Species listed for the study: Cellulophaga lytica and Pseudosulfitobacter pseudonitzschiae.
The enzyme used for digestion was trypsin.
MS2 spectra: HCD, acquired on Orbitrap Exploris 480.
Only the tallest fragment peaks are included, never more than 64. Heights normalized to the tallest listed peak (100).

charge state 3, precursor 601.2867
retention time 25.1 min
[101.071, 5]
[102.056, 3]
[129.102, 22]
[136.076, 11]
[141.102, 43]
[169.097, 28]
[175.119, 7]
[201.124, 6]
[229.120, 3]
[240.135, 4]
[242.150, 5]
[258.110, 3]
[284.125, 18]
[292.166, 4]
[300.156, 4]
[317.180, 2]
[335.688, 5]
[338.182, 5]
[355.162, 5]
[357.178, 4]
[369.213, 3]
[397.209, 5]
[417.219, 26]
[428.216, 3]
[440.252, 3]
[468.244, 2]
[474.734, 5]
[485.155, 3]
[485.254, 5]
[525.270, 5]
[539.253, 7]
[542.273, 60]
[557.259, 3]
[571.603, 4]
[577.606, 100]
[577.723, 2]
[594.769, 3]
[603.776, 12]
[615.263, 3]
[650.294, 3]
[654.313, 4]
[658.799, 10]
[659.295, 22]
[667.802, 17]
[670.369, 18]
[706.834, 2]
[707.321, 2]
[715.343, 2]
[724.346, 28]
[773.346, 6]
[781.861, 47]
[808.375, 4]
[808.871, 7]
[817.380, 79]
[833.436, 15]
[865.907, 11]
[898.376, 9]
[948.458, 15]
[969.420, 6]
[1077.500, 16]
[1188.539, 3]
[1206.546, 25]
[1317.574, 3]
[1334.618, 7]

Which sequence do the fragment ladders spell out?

The precursor ion at m/z 601.2867 carries charge 3+, so its neutral mass is 1800.838 Da.

y series, read from the C-terminus, starting from water plus a proton (19.018):
y1 175.119: +156.101 = R
y2 338.182: +163.063 = Y
y3 485.254: +147.072 = F
y4 542.273: +57.019 = G
y5 670.369: +128.096 = K
y6 833.436: +163.067 = Y
y7 948.458: +115.022 = D
y8 1077.500: +129.042 = E
y9 1206.546: +129.046 = E
Subtracting the last y ion from MH+: 595.30 = an unassigned stretch

b ladder, starting at 1.007 for a proton, read from the N-terminus:
b2 169.097: +168.090 = a gap consistent with A + P
b3 240.135: +71.038 = A
b4 355.162: +115.027 = D
b5 468.244: +113.082 = L/I
b? 969.420: +501.176 = an unassigned stretch

The complement of y 1206.546 lies 128.06 from b 468.244: Q

These singly charged ions give only part of the sequence: [168.090 Da]ADLQEEDYKGFYR. Any L could be I.

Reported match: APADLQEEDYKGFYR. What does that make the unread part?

168.090 Da is AP, whose residues add up to 168.090.
Total: 1800.832 Da calculated, 1800.838 Da from the precursor.

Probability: 99%
Fragment matches: {"y14^3+": 577.606, "y13^2+": 817.380, "y4": 542.273, "y12^2+": 781.861, "a2": 141.102, "b2": 169.097, "y11^2+": 724.346, "y6^2+": 417.219, "y9": 1206.546, "PAD internal": 284.125, "y5": 670.369, "y10^2+": 667.802, "y8": 1077.500, "y7": 948.458, "y6": 833.436, "y9^2+": 603.776, "imm(Y)": 136.076, "y14^2+": 865.907, "y10-18^2+": 658.799, "y8^2+": 539.253, "y1": 175.119, "y13-17^2+": 808.871, "b9": 969.420, "DL-28 internal": 201.124, "y12-17^2+": 773.346, "b4": 355.162, "PADL internal": 397.209, "y5^2+": 335.688, "PADLQ internal": 525.270, "y3": 485.254, "y7^2+": 474.734, "LQ internal": 242.150, "y2": 338.182, "imm(Q)": 101.071, "y13-18^2+": 808.375, "b3": 240.135, "DLQ internal": 357.178, "YK internal": 292.166, "ADL internal": 300.156, "PADLQE internal": 654.313, "y9-18^2+": 594.769, "y9-18": 1188.539, "QE internal": 258.110, "a5": 440.252, "DL internal": 229.120, "b12-18^2+": 650.294, "imm(E)": 102.056, "ADLQ internal": 428.216, "b5": 468.244, "y11-18^2+": 715.343}